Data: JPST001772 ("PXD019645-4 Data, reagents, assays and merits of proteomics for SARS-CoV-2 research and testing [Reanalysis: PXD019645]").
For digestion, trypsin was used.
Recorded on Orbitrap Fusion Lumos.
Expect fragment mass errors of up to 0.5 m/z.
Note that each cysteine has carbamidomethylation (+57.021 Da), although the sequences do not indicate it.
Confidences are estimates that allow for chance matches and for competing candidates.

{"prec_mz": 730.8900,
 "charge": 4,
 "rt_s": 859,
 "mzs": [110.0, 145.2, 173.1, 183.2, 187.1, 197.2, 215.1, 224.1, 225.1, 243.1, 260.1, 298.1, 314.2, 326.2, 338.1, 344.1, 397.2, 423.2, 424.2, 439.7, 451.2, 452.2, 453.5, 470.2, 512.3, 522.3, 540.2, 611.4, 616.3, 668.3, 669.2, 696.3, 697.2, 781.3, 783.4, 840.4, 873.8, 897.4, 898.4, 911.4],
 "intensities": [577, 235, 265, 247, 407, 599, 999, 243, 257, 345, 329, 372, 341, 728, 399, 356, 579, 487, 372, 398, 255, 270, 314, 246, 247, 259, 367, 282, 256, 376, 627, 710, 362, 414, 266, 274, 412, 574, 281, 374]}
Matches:
- ELTLTATSVPSFINHPLVCGPAFAHLK, 90%
Molecular formula: C134H210N34O37S | Explained intensity: 45% | Bond coverage: 8 of 26 | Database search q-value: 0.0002 | Measured neutral mass: 2919.531 Da
Explained peaks: 215.1 [a2], 326.2 [b3-H2O], 669.2 [y18(3+)], 397.2 [y3], 110.0 [imm H], 781.3 [y14(2+)], 668.3 [y6-H2O], 911.4 [b17(2+) or y16(2+)], 344.1 [b3], 243.1 [b2], 260.1 [y2], 611.4 [b6-H2O], 840.4 [y8], 783.4 [y7], 225.1 [b2-H2O], 451.2 [y4-NH3]